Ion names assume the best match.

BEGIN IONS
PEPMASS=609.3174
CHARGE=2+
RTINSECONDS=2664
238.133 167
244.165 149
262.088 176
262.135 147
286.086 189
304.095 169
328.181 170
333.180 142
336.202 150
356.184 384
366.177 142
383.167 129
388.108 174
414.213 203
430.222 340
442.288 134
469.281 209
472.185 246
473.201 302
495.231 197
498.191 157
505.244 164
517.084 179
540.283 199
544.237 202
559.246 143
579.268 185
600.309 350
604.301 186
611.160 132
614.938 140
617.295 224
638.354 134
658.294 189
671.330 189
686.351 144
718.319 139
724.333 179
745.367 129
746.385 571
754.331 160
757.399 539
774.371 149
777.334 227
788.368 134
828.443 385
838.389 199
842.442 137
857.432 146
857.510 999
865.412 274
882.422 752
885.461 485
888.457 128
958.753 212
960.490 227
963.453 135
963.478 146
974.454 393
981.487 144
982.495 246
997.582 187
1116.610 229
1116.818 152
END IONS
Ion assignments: 244.165 y2, 745.367 y7, 882.422 y8, 981.487 y9, 336.202 b3, 974.454 b9, 865.412 y8-NH3, 963.478 y9-H2O, 600.309 parent-H2O++
Sequence: VHVHVEEGSPK 90%
Modifications: none
Chemical formula: C53H84N16O17
Calculated mass: 1216.6200 Da
Error: +0.2 ppm
Intensity explained: 17%
Cleavages seen: 4 of 10
Organism: Escherichia coli
Measured neutral mass: 1216.620 Da
Stretches of unproven order: V1-H2, V5-S9, P10-K11

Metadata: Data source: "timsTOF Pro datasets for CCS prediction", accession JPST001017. The specimen is from Escherichia coli. Tryptic digest of E. coli proteins, SCX StageTip fractionation, LC-MS/MS on timsTOF Pro with trapped ion mobility. The digestion used trypsin. Run on timsTOF Pro.